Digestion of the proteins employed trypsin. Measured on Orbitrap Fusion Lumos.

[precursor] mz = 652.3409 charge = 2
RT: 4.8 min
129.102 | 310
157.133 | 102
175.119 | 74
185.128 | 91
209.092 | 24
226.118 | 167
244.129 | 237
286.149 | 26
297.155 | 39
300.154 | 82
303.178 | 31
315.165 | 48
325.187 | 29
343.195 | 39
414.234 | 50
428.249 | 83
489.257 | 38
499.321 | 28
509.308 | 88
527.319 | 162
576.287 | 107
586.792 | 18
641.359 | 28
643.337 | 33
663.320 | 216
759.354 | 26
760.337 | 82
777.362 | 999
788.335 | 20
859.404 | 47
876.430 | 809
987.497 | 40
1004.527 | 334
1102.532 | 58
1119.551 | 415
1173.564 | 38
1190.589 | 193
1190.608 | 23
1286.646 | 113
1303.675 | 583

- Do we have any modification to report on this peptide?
  None.

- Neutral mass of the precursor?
  1302.667 Da; that is (m/z − 1.00728) times 2.

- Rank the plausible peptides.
  - LADKVNSSWQR | near certain

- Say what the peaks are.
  [(175.119, "y1"), (303.178, "y2"), (489.257, "y3"), (576.287, "y4"), (663.320, "y5"), (777.362, "y6"), (876.430, "y7"), (1004.527, "y8"), (1119.551, "y9"), (1190.589, "y10"), (185.128, "b2"), (300.154, "b3"), (428.249, "b4"), (527.319, "b5"), (641.359, "b6"), (286.149, "y2-NH3"), (759.354, "y6-H2O"), (760.337, "y6-NH3"), (859.404, "y7-NH3"), (987.497, "y8-NH3"), (1102.532, "y9-NH3"), (1173.564, "y10-NH3"), (586.792, "y10-H2O(2+)"), (509.308, "b5-H2O"), (157.133, "a2"), (499.321, "a5"), (643.337, "parent-H2O(2+)"), (1303.675, "parent"), (244.129, "DK internal"), (315.165, "ADK internal"), (343.195, "DKV internal"), (414.234, "ADKV internal")]

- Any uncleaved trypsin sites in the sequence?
  Cleavage did not occur after K4; the total is 1.

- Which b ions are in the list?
  b2, b3, b4, b5 and b6.